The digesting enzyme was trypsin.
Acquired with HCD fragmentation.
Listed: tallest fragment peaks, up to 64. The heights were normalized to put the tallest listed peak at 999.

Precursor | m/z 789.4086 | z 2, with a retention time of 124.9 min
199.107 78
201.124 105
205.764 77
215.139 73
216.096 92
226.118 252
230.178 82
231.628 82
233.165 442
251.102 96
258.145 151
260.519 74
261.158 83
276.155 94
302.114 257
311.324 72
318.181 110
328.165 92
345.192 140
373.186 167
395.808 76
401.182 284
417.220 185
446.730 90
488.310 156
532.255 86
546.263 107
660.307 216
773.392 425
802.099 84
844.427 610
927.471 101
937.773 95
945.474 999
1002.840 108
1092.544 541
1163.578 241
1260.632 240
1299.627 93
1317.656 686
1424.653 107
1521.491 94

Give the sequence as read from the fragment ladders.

With m/z 789.4086 and charge 2+, the precursor has a neutral mass of 1576.803 Da.

y series, C-terminal residue first, counted from water plus a proton (19.018):
y 417.220: +398.202 = a gap that this step does not resolve
y 546.263: +129.043 = E
y 660.307: +114.044 = N
y 773.392: +113.085 = L/I
y 844.427: +71.035 = A
y 945.474: +101.047 = T
y 1092.544: +147.070 = F
y 1163.578: +71.034 = A
y 1260.632: +97.054 = P
y 1317.656: +57.024 = G
Delta (MH+ - last y): 260.15 = a gap that may be F + L/I (this step gives no order)

Starting from a proton (1.007), the b series reads from the N-terminus:
b2 261.158: +260.151 = a gap that may be F + L/I (this step gives no order)
b3 318.181: +57.023 = G

Sequence with mass gaps: [260.151]GPAFTALNE[398.202]. Leu and Ile weigh the same, so both are written L.

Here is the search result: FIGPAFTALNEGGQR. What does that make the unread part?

260.151 Da is FI, whose residues add up to 260.152.
398.202 Da is GGQR, whose residues add up to 398.203.
Peptide mass: 1576.800 Da (calculated).

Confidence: 99%
Peaks accounted for: 226.12 [internal-GPA], 233.17 [a2], 261.16 [b2], 318.18 [b3], 373.19 [internal-GPAF], 417.22 [y4], 546.26 [y5], 660.31 [y6], 773.39 [y7], 844.43 [y8], 927.47 [y9-H2O], 945.47 [y9], 1092.54 [y10], 1163.58 [y11], 1260.63 [y12], 1317.66 [y13]